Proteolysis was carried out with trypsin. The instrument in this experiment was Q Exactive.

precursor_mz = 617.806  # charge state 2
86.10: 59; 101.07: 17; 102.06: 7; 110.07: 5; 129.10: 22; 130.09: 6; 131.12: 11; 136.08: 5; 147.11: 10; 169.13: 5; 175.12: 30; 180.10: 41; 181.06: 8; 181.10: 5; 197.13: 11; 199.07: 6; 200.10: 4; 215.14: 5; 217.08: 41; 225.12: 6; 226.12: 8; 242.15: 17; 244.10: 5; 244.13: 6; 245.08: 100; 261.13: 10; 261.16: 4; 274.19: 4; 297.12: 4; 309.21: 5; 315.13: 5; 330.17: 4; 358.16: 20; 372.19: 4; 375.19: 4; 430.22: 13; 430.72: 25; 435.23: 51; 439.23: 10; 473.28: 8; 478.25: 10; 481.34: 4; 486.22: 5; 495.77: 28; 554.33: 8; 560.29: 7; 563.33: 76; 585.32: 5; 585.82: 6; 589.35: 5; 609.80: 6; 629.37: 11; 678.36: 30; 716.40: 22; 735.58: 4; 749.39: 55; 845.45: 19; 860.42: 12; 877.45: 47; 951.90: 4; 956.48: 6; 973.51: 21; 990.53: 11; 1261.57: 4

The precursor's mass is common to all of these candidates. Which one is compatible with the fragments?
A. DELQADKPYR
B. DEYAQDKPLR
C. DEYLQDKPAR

DELQADKPYR, option A. Matched b and y fragment ions: 13 for A, 5 for B and 5 for C.

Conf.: 0.99
Fragment assignments:
245.08 → b(2)
563.33 → y(4)
86.10 → immonium L/I
749.39 → y(6)
435.23 → y(3)
877.45 → y(7)
217.08 → a(2)
678.36 → y(5)
175.12 → y(1)
495.77 → y(8)^2
430.72 → y(7)-NH3^2
973.51 → y(8)-NH3
358.16 → b(3)
242.15 → int(LQ)
101.07 → immonium Q
430.22 → y(7)-H2O^2
860.42 → y(7)-NH3
990.53 → y(8)
439.23 → y(7)^2
102.06 → immonium E
560.29 → y(9)^2
244.13 → int(DK)
315.13 → int(QAD)
486.22 → b(4)
136.08 → immonium Y
330.17 → a(3)
200.10 → int(QA)
Likely interfering peptide: LM[+15.9949]QESGVAVQR, charge 2, m/z 617.31; its peaks: b(2) 261.13, y(4) 473.28, y(6) 629.37, y(7) 716.40, y(8) 845.45